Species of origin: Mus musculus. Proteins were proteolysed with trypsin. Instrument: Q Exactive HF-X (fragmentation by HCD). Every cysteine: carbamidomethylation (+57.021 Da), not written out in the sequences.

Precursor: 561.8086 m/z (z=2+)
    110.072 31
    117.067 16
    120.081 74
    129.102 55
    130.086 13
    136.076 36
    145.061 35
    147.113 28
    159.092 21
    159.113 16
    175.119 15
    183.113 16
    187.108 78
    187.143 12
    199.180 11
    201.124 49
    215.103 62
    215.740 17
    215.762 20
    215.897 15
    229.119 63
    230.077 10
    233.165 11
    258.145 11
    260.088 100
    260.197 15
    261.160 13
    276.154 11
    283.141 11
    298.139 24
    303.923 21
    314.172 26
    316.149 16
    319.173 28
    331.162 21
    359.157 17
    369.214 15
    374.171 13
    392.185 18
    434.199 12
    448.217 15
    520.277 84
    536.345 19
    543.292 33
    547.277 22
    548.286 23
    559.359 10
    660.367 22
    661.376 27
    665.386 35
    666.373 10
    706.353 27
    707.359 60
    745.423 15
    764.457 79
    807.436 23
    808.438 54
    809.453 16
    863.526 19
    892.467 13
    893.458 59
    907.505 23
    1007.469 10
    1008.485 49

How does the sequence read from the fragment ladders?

The 2+ precursor ion, m/z 561.8086, has neutral mass 1121.603 Da.

Series: y; read from: C-terminus; start: water plus a proton (19.018):
y1 147.113: +128.095 = K
y2 260.197: +113.084 = L/I
y4 536.345: +276.148 = a mass that would fit L/I + Y
y5 665.386: +129.041 = E
y6 764.457: +99.071 = V
y7 863.526: +99.069 = V
The gap from the last y ion to the whole peptide (MH+) is 259.08, which corresponds to a mass that would fit C(+57.02) + V, or M + Q

From the N-terminus, the b series, with one proton (1.007) as its origin:
b2 145.061: +144.054 = a mass that would fit G + S
b3 260.088: +115.027 = D
b4 359.157: +99.069 = V

Result: [144.054]DVVE[276.148]LK, incomplete where a mass is shown. Any L could be I.

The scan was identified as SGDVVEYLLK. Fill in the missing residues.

Gap 144.054 -> SG (144.053)
Gap 276.148 -> YL (276.147)
The peptide's calculated mass is 1121.597 Da.

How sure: secure
Ions assigned: a2 at 117.067, y1-H2O at 129.102, y1-NH3 at 130.086, imm Y at 136.076, b2 at 145.061, y1 at 147.113, b3 at 260.088, y2 at 260.197, a4 at 331.162, b4 at 359.157, int. VEY-H2O at 374.171, int. VEY at 392.185, y4 at 536.345, y5 at 665.386, y6 at 764.457, y7 at 863.526
Probably mixed in: DVVFLIDGSR (2+), giving y1 at 175.119, b2 at 215.103, b3 at 314.172, y3 at 319.173, y4 at 434.199, y6 at 660.367, y7 at 807.436